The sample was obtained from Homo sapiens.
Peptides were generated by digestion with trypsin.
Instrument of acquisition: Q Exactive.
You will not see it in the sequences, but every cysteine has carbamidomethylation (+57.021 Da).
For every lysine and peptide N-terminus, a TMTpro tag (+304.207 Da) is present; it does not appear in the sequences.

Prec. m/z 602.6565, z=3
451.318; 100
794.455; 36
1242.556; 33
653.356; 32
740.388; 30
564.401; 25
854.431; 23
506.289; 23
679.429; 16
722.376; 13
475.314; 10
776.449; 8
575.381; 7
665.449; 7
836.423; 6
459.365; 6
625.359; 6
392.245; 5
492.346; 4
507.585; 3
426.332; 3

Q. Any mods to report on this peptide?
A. Negative.

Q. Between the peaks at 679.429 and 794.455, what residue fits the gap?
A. The gap comes to 115.026. The residue that fits is aspartate (D), residue mass 115.027.

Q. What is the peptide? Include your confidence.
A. SNFSNSADDIK
Confidence: 99%

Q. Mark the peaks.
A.
m/z 451.318: y1+
m/z 794.455: y4+
m/z 1242.556: b9+
m/z 653.356: b3+
m/z 740.388: b4+
m/z 564.401: y2+
m/z 854.431: b5+
m/z 506.289: b2+
m/z 679.429: y3+
m/z 722.376: b4-H2O+
m/z 776.449: y4-H2O+
m/z 836.423: b5-H2O+
m/z 625.359: a3+
m/z 392.245: b1+

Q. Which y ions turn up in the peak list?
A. y1, y2, y3 and y4.